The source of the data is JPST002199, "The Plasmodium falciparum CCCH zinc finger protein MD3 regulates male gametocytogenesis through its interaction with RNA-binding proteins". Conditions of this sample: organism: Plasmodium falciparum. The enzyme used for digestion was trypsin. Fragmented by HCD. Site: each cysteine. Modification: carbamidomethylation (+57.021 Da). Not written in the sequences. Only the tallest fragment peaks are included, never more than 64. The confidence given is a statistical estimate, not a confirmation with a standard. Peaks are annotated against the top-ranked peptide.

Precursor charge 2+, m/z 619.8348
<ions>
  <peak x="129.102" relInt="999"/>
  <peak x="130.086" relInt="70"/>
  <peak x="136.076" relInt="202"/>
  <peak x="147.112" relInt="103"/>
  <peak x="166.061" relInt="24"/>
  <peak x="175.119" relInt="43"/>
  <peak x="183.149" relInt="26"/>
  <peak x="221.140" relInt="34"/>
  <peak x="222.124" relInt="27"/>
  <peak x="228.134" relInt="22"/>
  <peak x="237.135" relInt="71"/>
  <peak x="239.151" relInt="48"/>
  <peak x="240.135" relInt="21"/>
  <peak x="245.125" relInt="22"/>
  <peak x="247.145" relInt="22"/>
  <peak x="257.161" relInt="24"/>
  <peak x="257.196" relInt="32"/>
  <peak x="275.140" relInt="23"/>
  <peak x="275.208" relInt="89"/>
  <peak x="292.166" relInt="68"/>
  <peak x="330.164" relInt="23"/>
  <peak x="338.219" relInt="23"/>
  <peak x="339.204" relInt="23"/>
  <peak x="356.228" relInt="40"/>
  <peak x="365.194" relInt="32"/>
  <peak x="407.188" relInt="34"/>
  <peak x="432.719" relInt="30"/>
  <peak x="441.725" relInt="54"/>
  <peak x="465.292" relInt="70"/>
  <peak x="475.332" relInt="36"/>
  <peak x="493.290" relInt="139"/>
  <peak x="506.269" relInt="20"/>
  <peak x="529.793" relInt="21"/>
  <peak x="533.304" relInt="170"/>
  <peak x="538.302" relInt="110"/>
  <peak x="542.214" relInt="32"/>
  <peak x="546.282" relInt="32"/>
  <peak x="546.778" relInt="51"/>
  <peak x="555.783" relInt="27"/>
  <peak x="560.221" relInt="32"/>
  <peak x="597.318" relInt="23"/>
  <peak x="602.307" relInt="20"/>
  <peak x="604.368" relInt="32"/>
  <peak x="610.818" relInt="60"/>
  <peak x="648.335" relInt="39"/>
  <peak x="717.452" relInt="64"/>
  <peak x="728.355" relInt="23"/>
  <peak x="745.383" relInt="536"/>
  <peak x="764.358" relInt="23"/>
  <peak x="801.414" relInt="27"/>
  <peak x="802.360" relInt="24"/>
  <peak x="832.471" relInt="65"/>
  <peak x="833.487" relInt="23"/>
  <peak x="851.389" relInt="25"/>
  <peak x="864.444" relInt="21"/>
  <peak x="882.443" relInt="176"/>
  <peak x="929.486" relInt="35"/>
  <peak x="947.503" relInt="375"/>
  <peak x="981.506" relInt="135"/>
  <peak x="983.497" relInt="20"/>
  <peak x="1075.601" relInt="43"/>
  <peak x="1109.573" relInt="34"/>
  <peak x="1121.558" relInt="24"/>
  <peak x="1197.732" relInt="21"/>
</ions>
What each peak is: y1 +K (147.112), y2 +K (275.208), y4 +SI (475.332), y5 +E (604.368), y6 +L (717.452), y7 +D (832.471), y8 +D (947.503), y9 +K (1075.601), y9++ (538.302), b2 +YK (292.166), b3 +D (407.188), b6 +DLE (764.358), b7 +S (851.389), b9++ +IK (546.778), y1-H2O (129.102), y1-NH3 (130.086), y2-H2O (257.196), y8-H2O (929.486), y9-NH3++ (529.793), b2-NH3 (275.140), prec-H2O++ (610.818), int. LES (330.164), imm Y (136.076)
Top hit: YKDDLESIKK [99%]
Molecular formula: C55H91N13O19
Monoisotopic mass: 1237.6554 Da
Backbone bonds with an ion: 9 of 9